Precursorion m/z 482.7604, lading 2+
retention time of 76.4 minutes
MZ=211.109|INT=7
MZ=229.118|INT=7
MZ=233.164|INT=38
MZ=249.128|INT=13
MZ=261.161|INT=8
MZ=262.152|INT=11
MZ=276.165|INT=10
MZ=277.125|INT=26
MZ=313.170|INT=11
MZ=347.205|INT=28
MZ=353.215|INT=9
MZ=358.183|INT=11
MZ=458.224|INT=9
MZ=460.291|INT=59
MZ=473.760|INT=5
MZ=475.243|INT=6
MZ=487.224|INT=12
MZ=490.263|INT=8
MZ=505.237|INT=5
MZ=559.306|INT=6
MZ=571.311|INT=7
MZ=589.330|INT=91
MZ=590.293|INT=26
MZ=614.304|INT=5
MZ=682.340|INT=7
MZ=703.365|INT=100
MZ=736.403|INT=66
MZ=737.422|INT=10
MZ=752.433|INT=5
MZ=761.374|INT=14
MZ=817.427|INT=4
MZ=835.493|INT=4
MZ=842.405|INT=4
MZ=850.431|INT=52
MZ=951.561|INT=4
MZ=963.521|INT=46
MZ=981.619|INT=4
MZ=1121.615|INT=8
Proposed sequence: EVFELATR [near certain, 99%]
PTMs: none; Formula: C43H69N11O14; Calculated mass: 963.5025 Da; Error: +3.8 ppm; Cleavages seen: 5 of 7; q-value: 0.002; Measured neutral mass: 963.506 Da
Ions assigned: 211.109 b2-H2O+ | 229.118 b2+ | 276.165 y2+ | 347.205 y3+ | 358.183 b3-H2O+ | 460.291 y4+ | 473.760 precursor-H2O++ | 487.224 b4-H2O+ | 505.237 b4+ | 571.311 y5-H2O+ | 589.330 y5+ | 736.403 y6+

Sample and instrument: Taxonomy: Xenopus laevis. Sample conditions: material: chromatin immunoprecipitate from sperm nuclei replicated in egg extract; extract: formaldehyde cross-linked chromatin immunoprecipitation, in-gel tryptic digest. Digestion of the proteins employed trypsin. The peptides were measured on TripleTOF 4600.